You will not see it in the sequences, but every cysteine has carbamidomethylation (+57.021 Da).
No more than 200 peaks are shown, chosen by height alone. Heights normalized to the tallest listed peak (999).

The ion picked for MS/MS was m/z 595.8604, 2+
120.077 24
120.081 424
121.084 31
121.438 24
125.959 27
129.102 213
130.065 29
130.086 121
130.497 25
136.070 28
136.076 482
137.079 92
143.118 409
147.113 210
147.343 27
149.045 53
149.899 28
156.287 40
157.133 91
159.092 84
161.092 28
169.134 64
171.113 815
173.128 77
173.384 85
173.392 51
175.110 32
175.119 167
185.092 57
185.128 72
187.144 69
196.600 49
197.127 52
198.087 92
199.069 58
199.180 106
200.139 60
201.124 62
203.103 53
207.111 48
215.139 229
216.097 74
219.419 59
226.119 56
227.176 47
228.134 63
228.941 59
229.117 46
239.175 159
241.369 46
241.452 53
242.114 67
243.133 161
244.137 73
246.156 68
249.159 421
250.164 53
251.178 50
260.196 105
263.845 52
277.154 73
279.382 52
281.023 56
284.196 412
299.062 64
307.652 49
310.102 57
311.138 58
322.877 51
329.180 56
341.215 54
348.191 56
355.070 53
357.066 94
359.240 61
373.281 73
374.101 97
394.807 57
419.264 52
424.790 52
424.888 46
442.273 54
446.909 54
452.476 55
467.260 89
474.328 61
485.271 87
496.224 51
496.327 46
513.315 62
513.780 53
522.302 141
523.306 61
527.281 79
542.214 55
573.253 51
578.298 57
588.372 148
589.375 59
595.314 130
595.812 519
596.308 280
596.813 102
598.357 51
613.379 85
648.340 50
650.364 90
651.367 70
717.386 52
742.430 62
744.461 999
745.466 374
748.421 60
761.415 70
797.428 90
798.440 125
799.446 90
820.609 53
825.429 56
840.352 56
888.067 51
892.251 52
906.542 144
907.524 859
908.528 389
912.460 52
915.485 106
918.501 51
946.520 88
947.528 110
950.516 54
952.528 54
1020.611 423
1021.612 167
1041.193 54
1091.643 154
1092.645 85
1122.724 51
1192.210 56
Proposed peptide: VALYGVNTLIK (prob. 99%)
Modifications: none; Calculated mass: 1189.7071 Da; Error: -0.7 ppm; Intensity explained: 52%; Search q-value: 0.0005; Neutral mass: 1189.706 Da
Matched peaks: {"129.102": "y1-H2O", "130.086": "y1-NH3", "136.076": "Imm-Y", "137.079": "Imm-Y iso1", "143.118": "a2", "147.113": "y1", "157.133": "internal-AL-CO", "171.113": "b2", "185.128": "internal-AL", "187.144": "internal-TL-CO", "197.127": "internal-TL-H2O", "198.087": "internal-NT-H2O", "199.180": "internal-LI-CO", "215.139": "internal-TL", "216.097": "internal-NT", "227.176": "internal-LI", "249.159": "internal-LY-CO", "250.164": "internal-LY-CO iso1", "260.196": "y2", "277.154": "internal-LY", "284.196": "b3", "329.180": "internal-NTL", "348.191": "internal-ALY", "373.281": "y3", "474.328": "y4", "588.372": "y5", "589.375": "y5 iso1", "717.386": "b7", "744.461": "y7", "745.466": "y7 iso1", "907.524": "y8", "908.528": "y8 iso1", "1020.611": "y9", "1021.612": "y9 iso1", "1091.643": "y10", "1092.645": "y10 iso1"}

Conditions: Experimental condition: organism: human gut microbiota; material: fecal microbes (stool). Proteolytic enzyme: trypsin. Instrument = Orbitrap Fusion; fragmentation = HCD.